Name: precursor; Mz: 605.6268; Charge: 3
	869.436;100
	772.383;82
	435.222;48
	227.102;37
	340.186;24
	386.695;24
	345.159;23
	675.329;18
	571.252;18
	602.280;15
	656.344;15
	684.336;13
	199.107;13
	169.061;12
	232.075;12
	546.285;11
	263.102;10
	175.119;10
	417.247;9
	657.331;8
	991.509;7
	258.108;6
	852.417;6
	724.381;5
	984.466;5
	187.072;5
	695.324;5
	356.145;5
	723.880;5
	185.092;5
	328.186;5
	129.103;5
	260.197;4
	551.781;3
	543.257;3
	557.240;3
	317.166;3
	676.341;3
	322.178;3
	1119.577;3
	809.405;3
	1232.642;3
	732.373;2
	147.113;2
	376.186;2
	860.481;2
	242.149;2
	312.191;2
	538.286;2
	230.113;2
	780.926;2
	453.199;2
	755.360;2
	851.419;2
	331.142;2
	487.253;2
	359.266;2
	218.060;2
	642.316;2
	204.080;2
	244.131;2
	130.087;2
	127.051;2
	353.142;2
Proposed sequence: C[Propionamide]GLPEIFDPPEELER
Conf.: 0.75
Also possible: anything else, probability 0.25
Precursor neutral mass: 1813.859 Da
Fragment ions: {"175.119": "y1", "199.107": "internal PE-28", "204.080": "a2", "227.102": "internal PE", "232.075": "b2", "263.102": "internal FD", "317.166": "a3", "322.178": "internal LPE-18", "340.186": "internal LPE", "345.159": "b3", "356.145": "internal PEE", "376.186": "internal IFD", "386.695": "y6^2", "417.247": "y3", "435.222": "y7^2", "453.199": "internal PPEE", "487.253": "internal PEIF", "543.257": "a5", "546.285": "y4", "571.252": "b5", "602.280": "internal PEIFD", "656.344": "a6", "675.329": "y5", "684.336": "b6", "695.324": "internal PPEELE", "755.360": "y6-17", "772.383": "y6", "851.419": "y7-18", "852.417": "y7-17", "869.436": "y7", "984.466": "y8"}

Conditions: organism=Homo sapiens. The protein sample was treated with trypsin for digestion. Data were collected with HCD fragmentation on Q Exactive HF.